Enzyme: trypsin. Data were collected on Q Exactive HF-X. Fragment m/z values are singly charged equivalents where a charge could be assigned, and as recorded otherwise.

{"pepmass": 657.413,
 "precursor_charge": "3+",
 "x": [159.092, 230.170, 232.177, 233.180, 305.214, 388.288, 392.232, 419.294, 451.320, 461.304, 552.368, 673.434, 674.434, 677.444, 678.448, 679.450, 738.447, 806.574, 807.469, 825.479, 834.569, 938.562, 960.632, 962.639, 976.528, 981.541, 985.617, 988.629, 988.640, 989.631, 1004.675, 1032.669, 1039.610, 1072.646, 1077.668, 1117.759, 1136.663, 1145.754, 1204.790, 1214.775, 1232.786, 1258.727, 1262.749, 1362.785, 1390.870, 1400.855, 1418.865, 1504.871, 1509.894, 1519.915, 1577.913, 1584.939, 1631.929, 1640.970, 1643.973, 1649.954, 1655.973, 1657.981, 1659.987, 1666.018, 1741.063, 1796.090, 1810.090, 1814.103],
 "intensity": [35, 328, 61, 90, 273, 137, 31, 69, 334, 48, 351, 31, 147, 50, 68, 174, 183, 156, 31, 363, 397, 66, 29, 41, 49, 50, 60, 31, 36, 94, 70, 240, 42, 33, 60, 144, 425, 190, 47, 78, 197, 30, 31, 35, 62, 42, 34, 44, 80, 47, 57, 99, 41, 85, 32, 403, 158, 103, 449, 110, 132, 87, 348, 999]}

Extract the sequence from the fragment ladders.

Taking the precursor at m/z 657.413 with its charge of 3+, we get a neutral mass of 1969.217 Da.

y ladder from the C-terminus, baseline water + proton = 19.018:
y1 451.320: +432.302 = K(+304.21)
y2 552.368: +101.048 = T
y3 738.447: +186.079 = W
y4 825.479: +87.032 = S
y5 938.562: +113.083 = L/I
y6 1039.610: +101.048 = T
y7 1136.663: +97.053 = P
Last y ion to whole peptide (MH+): 833.56 = tentatively K(+304.21) + P, after taking off the terminal +304.21, order unknown

Take a proton (1.007) as the start and read the b series from the N-terminus:
b2 834.569: +833.562 = tentatively K(+304.21) + P, after taking off the terminal +304.21, order unknown
b4 1032.669: +198.100 = tentatively P + T, order unknown
b5 1145.754: +113.085 = L/I
b6 1232.786: +87.032 = S
b7 1418.865: +186.079 = W
b8 1519.915: +101.050 = T
From the end of the b ladder to the whole peptide (MH+, less water): 432.30 = K(+304.21)

Result: <833.562>PTLSWTK(+304.21), incomplete where a mass is shown. Leu and Ile weigh the same, so both are written L.

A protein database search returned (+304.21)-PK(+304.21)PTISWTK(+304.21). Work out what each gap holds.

(+304.21)-PK(+304.21) weighs 833.562, for the gap of 833.562.
Peptide mass: 1969.218 Da (calculated).

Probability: 0.99
Interpreted peaks: y7 = 1136.663 | b2 = 834.569 | y4 = 825.479 | y2 = 552.368 | y1 = 451.320 | intact tag = 305.214 | b4 = 1032.669 | b6 = 1232.786 | b5 = 1145.754 | y3 = 738.447 | a2 = 806.574 | a5 = 1117.759 | b6-H2O = 1214.775 | a4 = 1004.675 | y5 = 938.562 | a7 = 1390.870 | prec++ = 985.617 | b8 = 1519.915 | a6 = 1204.790 | y6 = 1039.610 | b7-H2O = 1400.855 | imm(W) = 159.092 | b7 = 1418.865 | y4-H2O = 807.469